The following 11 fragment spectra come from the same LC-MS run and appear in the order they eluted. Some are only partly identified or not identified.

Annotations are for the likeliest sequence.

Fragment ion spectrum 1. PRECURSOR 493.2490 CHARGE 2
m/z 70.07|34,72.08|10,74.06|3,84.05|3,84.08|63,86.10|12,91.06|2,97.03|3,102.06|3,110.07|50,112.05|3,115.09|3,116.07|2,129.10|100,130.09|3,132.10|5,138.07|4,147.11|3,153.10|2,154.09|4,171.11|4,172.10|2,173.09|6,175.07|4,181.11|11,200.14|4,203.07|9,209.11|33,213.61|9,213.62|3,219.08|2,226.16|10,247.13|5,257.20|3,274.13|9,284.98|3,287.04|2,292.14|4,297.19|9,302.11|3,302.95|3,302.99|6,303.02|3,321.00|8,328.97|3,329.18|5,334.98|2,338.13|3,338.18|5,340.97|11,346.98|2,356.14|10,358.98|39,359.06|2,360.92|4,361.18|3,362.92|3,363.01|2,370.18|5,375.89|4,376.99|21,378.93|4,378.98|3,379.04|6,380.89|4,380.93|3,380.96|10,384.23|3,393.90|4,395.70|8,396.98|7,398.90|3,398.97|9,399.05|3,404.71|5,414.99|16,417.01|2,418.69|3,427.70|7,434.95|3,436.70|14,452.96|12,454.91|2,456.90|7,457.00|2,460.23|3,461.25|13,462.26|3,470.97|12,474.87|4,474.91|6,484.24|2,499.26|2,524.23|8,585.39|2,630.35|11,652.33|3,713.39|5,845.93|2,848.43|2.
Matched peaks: y1 at 132.10; y2 at 247.13; y4 at 462.26; y6 at 630.35; y8 at 848.43; b2 at 209.11; b3 at 356.14; b5 at 524.23; b6 at 652.33; b7 2+ at 370.18; b8 2+ at 427.70; y7-CH4SO at 713.39; b3-CH4SO at 292.14; b3-H2O at 338.13; b5-CH4SO at 460.23; b7-H2O 2+ at 361.18; b8-H2O 2+ at 418.69; a2 at 181.11; prec-CH4SO 2+ at 461.25; prec-H2O 2+ at 484.24; PAK internal at 297.19; PAKS internal at 384.23; PAKSD internal at 499.26; immonium P at 70.07; immonium K-NH3 at 84.08; immonium L/I at 86.10; immonium H at 110.07
Shortlist:
1. HAM(+15.99)PAKSDL (prob. 0.99)

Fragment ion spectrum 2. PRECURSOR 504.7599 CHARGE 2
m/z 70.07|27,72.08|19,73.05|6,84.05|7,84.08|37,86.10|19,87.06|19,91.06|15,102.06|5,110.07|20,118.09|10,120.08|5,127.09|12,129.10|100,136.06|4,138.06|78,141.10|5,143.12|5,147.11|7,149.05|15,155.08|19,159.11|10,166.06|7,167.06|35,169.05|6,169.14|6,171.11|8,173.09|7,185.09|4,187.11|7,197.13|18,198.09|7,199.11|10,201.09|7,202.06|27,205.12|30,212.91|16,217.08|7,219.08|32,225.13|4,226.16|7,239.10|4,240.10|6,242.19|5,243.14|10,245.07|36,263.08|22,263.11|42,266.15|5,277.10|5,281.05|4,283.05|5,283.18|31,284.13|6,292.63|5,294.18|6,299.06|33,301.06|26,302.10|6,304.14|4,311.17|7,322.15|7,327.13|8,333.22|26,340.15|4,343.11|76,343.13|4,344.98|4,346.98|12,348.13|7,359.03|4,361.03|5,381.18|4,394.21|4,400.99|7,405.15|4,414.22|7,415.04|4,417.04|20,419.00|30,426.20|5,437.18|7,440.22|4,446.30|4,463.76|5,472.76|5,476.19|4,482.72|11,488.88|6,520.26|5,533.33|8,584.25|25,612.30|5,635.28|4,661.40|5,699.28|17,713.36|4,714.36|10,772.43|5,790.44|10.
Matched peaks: y1 at 118.09; y2 at 205.12; y3 at 333.22; y4 at 446.30; y5 at 533.33; y6 at 661.40; y7 at 790.44; b2 at 219.08; b3 at 348.13; b4 at 476.19; y2-H2O at 187.11; y7-H2O at 772.43; b2-CH4SO at 155.08; b3-CH4SO at 284.13; b6-CH4SO at 612.30; prec-CH4SO 2+ at 472.76; immonium V at 72.08; immonium E-H2O at 84.05; immonium K-NH3 at 84.08; immonium L/I at 86.10; immonium E at 102.06
Shortlist:
1. AM(+15.99)EQSIKSV (prob. 0.90)

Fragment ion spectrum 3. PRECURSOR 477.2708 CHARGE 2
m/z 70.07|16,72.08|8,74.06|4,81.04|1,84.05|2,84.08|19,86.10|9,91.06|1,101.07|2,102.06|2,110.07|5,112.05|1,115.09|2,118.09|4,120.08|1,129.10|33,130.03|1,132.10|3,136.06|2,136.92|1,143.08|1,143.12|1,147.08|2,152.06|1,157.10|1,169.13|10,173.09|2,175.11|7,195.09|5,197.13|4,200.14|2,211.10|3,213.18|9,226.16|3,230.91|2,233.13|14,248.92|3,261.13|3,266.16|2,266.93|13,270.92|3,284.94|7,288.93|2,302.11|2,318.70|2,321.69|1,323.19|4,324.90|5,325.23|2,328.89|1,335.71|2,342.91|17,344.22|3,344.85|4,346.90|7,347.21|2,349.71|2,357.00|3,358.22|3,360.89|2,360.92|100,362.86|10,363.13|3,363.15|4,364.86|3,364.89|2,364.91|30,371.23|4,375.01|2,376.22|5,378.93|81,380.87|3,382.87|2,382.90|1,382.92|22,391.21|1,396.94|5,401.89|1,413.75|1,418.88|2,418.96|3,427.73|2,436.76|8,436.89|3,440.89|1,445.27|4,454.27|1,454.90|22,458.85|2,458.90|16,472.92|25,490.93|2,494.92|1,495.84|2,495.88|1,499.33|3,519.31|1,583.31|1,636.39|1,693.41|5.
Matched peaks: y1 at 118.09; y2 at 175.11; y4 at 371.23; y5 at 499.33; y6 at 636.39; y6 2+ at 318.70; y7 at 693.41; y7 2+ at 347.21; b2 at 261.13; b5 at 583.31; y2-H2O at 157.10; b2-CH4SO at 197.13; b4-CH4SO at 391.21; b5-CH4SO at 519.31; a2 at 233.13; prec-CH4SO 2+ at 445.27; immonium P at 70.07; immonium V at 72.08; immonium K-NH3 at 84.08; immonium L/I at 86.10; immonium H at 110.07
Shortlist:
1. M(+15.99)LGHKPVGV (prob. 0.90)

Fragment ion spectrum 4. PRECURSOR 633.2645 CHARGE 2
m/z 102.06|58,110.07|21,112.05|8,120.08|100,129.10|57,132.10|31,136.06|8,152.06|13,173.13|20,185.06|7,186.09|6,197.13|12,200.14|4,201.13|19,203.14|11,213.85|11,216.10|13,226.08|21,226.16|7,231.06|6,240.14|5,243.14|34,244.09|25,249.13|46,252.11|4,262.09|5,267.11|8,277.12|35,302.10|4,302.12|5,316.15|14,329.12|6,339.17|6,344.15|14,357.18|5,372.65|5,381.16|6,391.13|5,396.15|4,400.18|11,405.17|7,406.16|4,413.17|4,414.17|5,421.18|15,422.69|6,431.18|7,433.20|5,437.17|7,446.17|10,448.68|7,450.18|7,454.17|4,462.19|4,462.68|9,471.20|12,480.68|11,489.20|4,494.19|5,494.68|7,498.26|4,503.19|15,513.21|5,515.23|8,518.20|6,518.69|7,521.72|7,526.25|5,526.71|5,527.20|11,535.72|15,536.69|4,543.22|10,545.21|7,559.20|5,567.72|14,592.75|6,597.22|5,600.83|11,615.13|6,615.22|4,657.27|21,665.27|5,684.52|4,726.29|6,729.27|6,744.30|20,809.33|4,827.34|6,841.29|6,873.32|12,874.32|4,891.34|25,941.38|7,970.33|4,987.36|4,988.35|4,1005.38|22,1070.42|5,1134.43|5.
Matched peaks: y1 at 132.10; b2 at 277.12; b3 at 406.16; b4 at 543.22; b5 at 657.27; b6 at 744.30; b6 2+ at 372.65; b7 at 891.34; b7 2+ at 446.17; b8 at 1005.38; b8 2+ at 503.19; b9 at 1134.43; b9 2+ at 567.72; y2-H2O at 243.14; y3-H2O at 357.18; b6-H2O at 726.29; b7-CH4SO at 827.34; b7-H2O at 873.32; b7-NH3 at 874.32; b7-H2O 2+ at 437.17; b8-CH4SO at 941.38; b8-NH3 at 988.35; b8-H2O 2+ at 494.19; b8-NH3 2+ at 494.68; b9-CH4SO at 1070.42; b9-NH3 2+ at 559.20; a2 at 249.13; a4 at 515.23; NE-CO internal at 216.10; NE-H2O internal at 226.08; NE internal at 244.09; HN internal at 252.11; M(+15.99)N internal at 262.09; EH internal at 267.11; EHN internal at 381.16; M(+15.99)NE internal at 391.13; EEH internal at 396.15; immonium E at 102.06; immonium H at 110.07; immonium F at 120.08
Shortlist:
1. FEEHNSM(+15.99)NEL (prob. 0.99)

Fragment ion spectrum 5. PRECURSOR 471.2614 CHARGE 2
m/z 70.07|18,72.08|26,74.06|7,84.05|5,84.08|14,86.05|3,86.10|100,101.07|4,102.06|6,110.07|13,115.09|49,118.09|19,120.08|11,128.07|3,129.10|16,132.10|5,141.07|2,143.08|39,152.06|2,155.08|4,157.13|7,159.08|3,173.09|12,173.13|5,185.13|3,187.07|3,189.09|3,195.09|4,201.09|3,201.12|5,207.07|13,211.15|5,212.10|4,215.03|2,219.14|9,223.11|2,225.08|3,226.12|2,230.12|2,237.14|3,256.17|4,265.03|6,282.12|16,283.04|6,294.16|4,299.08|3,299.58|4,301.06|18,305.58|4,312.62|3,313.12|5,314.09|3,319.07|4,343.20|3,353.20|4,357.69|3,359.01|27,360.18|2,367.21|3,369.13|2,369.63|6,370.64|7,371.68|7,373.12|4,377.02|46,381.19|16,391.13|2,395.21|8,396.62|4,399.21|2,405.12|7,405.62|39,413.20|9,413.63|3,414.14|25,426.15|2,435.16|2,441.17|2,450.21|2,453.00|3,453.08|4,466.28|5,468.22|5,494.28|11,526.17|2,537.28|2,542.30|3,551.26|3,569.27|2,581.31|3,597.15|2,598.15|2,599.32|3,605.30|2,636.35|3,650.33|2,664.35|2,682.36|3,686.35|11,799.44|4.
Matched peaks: y1 at 118.09; y2 at 219.14; y5 at 542.30; y6 at 599.32; y7 at 686.35; y8 at 799.44; b2 at 143.08; b3 at 256.17; b4 at 343.20; b6 at 537.28; b7 at 636.35; y2-H2O at 201.12; y6-H2O at 581.31; a2 at 115.09; SGH internal at 282.12; GHV internal at 294.16; SGHV internal at 381.19; LSGH internal at 395.21; immonium V at 72.08; immonium T at 74.06; immonium L/I at 86.10; immonium H at 110.07
Shortlist:
1. AALSGHVSTV (prob. 0.99)

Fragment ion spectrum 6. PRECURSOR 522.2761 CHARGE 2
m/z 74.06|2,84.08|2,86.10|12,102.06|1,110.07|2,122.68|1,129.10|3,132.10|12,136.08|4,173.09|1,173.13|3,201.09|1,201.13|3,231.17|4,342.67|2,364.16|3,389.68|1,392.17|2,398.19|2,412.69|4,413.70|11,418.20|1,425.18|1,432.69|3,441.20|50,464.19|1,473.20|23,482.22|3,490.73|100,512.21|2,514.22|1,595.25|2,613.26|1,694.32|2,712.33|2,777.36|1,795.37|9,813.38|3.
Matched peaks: y1 at 132.10; y2 at 231.17; b2 at 201.09; b4 at 425.18; b5 at 512.21; b6 at 613.26; b7 at 712.33; b8 at 813.38; b7-H2O at 694.32; b8-H2O at 795.37; b8-H2O 2+ at 398.19; a2 at 173.09; immonium T at 74.06; immonium L/I at 86.10; immonium E at 102.06; immonium H at 110.07
Shortlist:
1. AESHSTVTVL (prob. 0.99)

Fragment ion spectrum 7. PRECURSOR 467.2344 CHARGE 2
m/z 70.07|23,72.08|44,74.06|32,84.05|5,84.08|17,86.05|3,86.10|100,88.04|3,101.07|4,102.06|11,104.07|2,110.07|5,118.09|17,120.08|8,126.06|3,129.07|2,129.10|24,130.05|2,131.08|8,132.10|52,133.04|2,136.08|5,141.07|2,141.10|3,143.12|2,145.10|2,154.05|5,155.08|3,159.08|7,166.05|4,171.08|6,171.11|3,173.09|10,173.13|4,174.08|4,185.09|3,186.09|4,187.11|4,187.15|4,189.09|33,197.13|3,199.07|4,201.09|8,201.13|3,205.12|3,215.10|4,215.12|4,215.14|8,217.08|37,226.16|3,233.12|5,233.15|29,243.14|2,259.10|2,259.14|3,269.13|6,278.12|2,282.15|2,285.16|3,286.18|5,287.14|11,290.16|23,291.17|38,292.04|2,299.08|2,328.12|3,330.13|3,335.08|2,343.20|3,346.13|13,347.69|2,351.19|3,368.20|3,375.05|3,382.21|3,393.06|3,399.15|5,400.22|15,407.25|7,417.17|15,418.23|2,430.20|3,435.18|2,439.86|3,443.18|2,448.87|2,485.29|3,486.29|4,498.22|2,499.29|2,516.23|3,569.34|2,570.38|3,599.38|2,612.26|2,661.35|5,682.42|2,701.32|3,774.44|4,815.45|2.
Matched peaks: y1 at 132.10; y2 at 233.15; y5 at 418.23; b2 at 217.08; b3 at 346.13; b4 at 417.17; b5 at 516.23; b8 at 701.32; y2-H2O at 215.14; y3-H2O at 286.18; y4-H2O at 343.20; y5-H2O at 400.22; y6-H2O at 499.29; b2-H2O at 199.07; b3-H2O at 328.12; b4-H2O at 399.15; b5-H2O at 498.22; b7-H2O at 612.26; a2 at 189.09; GA-CO internal at 101.07; GA internal at 129.07; AV-CO internal at 143.12; AT-CO internal at 145.10; AT-H2O internal at 155.08; AV internal at 171.11; AT internal at 173.09; GGA internal at 186.09; EA internal at 201.09; EE internal at 259.10; AVGG internal at 285.16; GGAT internal at 287.14; EEA internal at 330.13; immonium V at 72.08; immonium T at 74.06; immonium E-H2O at 84.05; immonium L/I at 86.10; immonium E at 102.06
Shortlist:
1. SEEAVGGATL (prob. 0.99)

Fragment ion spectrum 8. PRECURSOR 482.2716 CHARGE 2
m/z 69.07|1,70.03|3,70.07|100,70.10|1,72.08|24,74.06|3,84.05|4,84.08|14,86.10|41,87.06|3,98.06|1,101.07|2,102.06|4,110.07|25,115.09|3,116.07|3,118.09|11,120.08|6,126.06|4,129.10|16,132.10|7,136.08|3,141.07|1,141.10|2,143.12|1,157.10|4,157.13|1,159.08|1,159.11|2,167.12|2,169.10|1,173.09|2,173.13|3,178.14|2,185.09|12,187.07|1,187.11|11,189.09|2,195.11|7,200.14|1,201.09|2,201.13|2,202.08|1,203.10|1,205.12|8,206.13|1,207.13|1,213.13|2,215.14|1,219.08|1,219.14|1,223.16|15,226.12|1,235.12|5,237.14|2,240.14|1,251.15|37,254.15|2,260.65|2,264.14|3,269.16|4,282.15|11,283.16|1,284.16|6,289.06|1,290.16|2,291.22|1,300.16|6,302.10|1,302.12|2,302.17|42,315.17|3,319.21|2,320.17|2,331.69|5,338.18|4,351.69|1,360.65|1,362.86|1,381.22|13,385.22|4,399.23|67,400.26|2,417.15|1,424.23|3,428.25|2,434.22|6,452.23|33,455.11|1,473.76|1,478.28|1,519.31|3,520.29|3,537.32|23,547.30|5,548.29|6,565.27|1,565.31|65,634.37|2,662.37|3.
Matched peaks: y1 at 118.09; y2 at 205.12; y3 at 302.17; y4 at 399.23; b2 at 251.15; b3 at 338.18; b4 at 452.23; b5 at 565.31; b5 2+ at 283.16; b6 at 662.37; b6 2+ at 331.69; y2-H2O at 187.11; y3-H2O at 284.16; y4-H2O at 381.22; b3-H2O at 320.17; b4-H2O at 434.22; b5-H2O at 547.30; b5-NH3 at 548.29; a2 at 223.16; a4 at 424.23; a5 at 537.32; a6 at 634.37; prec-NH3 2+ at 473.76; PS-CO internal at 157.10; PP-CO internal at 167.12; LS-CO internal at 173.13; PS internal at 185.09; PP internal at 195.11; LS internal at 201.13; SN internal at 202.08; PPS-H2O internal at 264.14; PPS internal at 282.15; LSN internal at 315.17; LSNI internal at 428.25; immonium P at 70.07; immonium V at 72.08; immonium L/I at 86.10; immonium N at 87.06; immonium H at 110.07
Shortlist:
1. HLSNIPPSV (prob. 0.99)

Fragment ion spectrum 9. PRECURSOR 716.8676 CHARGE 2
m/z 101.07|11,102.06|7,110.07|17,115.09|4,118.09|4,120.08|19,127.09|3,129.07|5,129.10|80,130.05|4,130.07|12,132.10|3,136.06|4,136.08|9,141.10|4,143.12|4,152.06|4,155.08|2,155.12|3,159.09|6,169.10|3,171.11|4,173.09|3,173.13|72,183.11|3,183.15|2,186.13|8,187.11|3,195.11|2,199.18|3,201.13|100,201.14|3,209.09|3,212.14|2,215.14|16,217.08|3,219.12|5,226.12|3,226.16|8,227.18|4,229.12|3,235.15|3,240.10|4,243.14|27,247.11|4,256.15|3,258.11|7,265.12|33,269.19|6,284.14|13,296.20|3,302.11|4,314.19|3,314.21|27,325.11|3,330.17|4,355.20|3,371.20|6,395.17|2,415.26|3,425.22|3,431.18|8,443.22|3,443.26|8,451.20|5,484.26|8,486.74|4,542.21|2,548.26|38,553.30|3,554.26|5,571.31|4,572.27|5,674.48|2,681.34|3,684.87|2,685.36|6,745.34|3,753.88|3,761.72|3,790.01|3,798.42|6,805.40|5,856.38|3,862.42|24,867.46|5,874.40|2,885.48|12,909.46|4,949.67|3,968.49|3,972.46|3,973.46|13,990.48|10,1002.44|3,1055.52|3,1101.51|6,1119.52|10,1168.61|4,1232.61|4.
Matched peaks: y1 at 118.09; y2 at 265.12; y3 at 451.20; y4 at 548.26; y6 at 805.40; y7 at 862.42; y8 at 990.48; y9 at 1119.52; y10 at 1232.61; b2 at 201.13; b3 at 314.21; b4 at 443.26; b5 at 571.31; b8 at 885.48; b10 at 1168.61; y2-H2O at 247.11; y4-CH4SO at 484.26; y7-CH4SO at 798.42; y8-H2O at 972.46; y8-NH3 at 973.46; y8-H2O 2+ at 486.74; y9-CH4SO at 1055.52; y9-H2O at 1101.51; b2-H2O at 183.11; b3-H2O at 296.20; b5-H2O at 553.30; b8-H2O at 867.46; a2 at 173.13; a4 at 415.26; prec-CH4SO 2+ at 684.87; GK internal at 186.13; LL-CO internal at 199.18; LE-CO internal at 215.14; LL internal at 227.18; EQ-H2O internal at 240.10; LE internal at 243.14; PW-CO internal at 256.15; EQ internal at 258.11; PW internal at 284.14; QGK internal at 314.19; KEP internal at 355.20; LEQ internal at 371.20; PWM(+15.99) internal at 431.18; EQGK internal at 443.22; immonium Q at 101.07; immonium E at 102.06; immonium W at 159.09
Shortlist:
1. SLLEQGKEPWM(+15.99)V (prob. 0.99)

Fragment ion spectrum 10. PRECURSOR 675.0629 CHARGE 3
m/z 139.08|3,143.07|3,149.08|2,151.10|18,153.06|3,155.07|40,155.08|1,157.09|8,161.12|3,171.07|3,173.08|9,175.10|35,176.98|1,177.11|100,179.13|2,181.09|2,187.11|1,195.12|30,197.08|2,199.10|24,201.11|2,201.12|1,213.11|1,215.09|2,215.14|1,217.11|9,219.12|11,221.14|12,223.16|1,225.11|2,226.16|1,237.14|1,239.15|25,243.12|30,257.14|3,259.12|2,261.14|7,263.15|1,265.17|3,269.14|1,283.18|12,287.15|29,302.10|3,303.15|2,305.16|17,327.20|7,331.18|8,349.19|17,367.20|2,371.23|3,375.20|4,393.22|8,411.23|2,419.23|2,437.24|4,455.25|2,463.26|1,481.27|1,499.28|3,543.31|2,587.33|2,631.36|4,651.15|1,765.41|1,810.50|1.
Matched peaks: -
Shortlist: no confident match

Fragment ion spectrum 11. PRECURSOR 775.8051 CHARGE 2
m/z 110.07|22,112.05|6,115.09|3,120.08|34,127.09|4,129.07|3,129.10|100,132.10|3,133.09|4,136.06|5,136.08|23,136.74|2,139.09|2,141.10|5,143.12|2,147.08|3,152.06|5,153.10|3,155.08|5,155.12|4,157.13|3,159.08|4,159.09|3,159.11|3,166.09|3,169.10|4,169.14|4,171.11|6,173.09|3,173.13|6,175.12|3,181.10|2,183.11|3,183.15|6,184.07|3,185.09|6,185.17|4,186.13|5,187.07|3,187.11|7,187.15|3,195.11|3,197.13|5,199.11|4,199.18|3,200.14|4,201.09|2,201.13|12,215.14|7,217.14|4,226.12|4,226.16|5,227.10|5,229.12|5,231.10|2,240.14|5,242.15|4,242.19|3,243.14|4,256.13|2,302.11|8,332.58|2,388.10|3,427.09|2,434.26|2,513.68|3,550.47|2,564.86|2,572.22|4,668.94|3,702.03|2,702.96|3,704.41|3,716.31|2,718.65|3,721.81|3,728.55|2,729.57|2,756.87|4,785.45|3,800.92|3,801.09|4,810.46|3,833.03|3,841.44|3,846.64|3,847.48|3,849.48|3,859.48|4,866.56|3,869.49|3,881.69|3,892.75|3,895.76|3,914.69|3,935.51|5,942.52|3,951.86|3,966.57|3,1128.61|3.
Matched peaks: -
Shortlist: no reliable match

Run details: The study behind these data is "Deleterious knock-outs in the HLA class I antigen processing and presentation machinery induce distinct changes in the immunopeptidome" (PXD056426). Taxon: Homo sapiens. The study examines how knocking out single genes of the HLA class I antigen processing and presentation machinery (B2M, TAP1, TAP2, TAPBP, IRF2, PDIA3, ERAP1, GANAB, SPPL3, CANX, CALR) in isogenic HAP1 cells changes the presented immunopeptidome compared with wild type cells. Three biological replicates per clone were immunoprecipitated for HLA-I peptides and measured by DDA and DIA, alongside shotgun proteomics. The sample: strain: HAP1; material: cultured cells; extract: HLA class I immunopeptides (W6/32 immunoprecipitation). Take into account that no protease digestion was applied to these peptides. Setup: Q Exactive HF, HCD.